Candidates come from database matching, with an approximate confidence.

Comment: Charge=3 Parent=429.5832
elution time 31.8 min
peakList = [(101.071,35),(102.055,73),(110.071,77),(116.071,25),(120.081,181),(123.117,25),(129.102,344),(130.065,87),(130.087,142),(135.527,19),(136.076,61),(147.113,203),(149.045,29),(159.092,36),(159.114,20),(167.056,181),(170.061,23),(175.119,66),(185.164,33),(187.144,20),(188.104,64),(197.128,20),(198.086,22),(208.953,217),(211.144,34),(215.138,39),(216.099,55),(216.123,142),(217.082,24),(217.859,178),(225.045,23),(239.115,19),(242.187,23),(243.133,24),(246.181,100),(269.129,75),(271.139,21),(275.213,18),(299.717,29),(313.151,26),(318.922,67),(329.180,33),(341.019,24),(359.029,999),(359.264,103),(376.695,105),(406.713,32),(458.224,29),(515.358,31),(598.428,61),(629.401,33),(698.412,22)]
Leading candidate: NTLELSNGVIVK
Confidence: secure
Chemical formula: C56H99N15O19
Calculated mass: 1285.7242 Da
Mass error: +2.8 ppm
Intensity explained: 29%
Protein: Apolipoprotein B-100 (APOB, P04114)
Location: 2865-2876
Taxon: Homo sapiens
Measured neutral mass: 1285.728 Da
Peak annotations: 147.113: y1 +K, 246.181: y2 +V, 359.264: y3 +I, 515.358: y5 +GV, 629.401: y6 +N, 216.099: b2 +NT, 329.180: b3 +L, 458.224: b4 +E, 129.102: y1-18, 130.087: y1-17, 698.412: y7-18, 198.086: b2-18, 188.104: a2, 102.055: E immonium

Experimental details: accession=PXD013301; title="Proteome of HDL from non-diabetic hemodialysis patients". The sample is from Homo sapiens. Recorded for this sample: material: HDL from plasma; clinical group: hemodialysis, non-diabetic. The protease used was trypsin. Tandem mass spectra were obtained on Q Exactive.